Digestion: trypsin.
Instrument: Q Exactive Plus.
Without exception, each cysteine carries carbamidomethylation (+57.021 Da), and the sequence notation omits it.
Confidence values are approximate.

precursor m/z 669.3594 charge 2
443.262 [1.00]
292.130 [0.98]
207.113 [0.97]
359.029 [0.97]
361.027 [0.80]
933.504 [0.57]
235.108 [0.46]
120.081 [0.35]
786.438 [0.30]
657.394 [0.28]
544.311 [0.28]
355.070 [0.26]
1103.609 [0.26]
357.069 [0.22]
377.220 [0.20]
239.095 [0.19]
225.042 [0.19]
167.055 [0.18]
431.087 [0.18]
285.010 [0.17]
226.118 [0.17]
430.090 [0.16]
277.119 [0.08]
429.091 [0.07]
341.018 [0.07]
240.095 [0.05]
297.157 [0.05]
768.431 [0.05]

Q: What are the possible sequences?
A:
- SFGLFEITPQAK (99%)

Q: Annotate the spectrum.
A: 443.262 (y4), 292.130 (b3), 207.113 (a2), 933.504 (y8), 235.108 (b2), 120.081 (imm F), 786.438 (y7), 657.394 (y6), 544.311 (y5), 1103.609 (y10), 226.118 (internal PQ), 277.119 (internal FE), 297.157 (internal PQA), 768.431 (y7-H2O)

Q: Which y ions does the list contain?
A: y4, y5, y6, y7, y8 and y10.

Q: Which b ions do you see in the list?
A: b2 and b3.